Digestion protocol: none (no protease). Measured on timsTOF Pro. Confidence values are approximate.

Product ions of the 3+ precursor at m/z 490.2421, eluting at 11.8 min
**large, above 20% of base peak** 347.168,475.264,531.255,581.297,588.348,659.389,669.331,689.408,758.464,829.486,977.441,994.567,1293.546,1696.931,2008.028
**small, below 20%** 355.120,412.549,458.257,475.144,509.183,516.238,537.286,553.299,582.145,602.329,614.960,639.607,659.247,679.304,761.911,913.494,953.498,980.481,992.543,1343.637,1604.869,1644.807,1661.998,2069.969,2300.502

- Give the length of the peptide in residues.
  13 amino acid residues.

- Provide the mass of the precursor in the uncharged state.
  From (m/z − 1.00728) × 3 we get 1467.704 Da.

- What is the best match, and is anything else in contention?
  MSEEYAVAIKPCK
Estimated confidence: near certain

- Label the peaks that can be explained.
  y3 347.168, y4 475.264, int. SEEY 509.183, y5 588.348, y6 659.389, y12^2 669.331, y7 758.464, y8 829.486, y9 992.543

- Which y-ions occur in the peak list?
  y3, y4, y5, y6, y7, y8, y9 and y12.

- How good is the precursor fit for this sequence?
  Compared with the calculated m/z (490.2440), the error amounts to -3.9 ppm.